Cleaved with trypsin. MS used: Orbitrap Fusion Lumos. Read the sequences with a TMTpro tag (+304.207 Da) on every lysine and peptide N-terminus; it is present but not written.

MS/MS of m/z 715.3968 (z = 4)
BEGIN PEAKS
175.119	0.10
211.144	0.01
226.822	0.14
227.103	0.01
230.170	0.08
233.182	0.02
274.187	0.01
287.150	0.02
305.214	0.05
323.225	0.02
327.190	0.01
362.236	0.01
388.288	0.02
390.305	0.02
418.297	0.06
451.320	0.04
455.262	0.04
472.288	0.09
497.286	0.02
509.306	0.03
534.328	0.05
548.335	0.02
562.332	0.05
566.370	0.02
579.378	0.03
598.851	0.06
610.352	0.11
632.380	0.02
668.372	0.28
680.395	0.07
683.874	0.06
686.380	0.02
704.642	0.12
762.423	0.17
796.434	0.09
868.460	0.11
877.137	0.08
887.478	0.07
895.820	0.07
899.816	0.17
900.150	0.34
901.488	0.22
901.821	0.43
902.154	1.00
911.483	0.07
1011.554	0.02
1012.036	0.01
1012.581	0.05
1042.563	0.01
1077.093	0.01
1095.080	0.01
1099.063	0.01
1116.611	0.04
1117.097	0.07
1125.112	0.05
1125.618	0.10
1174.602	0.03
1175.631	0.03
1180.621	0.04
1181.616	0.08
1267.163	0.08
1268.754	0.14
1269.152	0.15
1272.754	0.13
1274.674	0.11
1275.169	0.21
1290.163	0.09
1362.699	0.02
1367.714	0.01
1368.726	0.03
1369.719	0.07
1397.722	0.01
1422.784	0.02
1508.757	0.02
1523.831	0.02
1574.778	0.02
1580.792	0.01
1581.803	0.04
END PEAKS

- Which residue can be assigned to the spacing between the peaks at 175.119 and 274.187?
  The gap is 99.068, which matches valine (V), residue mass 99.068.

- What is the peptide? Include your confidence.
  GFTPLFRPDTPEEYKPTVR
Probability: 99%
Runners-up: n/a

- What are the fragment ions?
    668.372 b9++
  762.423 y10++
  610.352 b3
  868.460 y12++
  1125.618 y16++ M+1
  175.119 y1
  472.288 y4
  796.434 b15+++
  598.851 y7++
  305.214 tag ion
  562.332 b7++
  534.328 y6++
  1125.112 y16++
  455.262 y4-NH3
  1116.611 y16-NH3++
  1175.631 y17++
  509.306 b2
  1523.831 y10
  1422.784 y9
  362.236 b1
  274.187 y2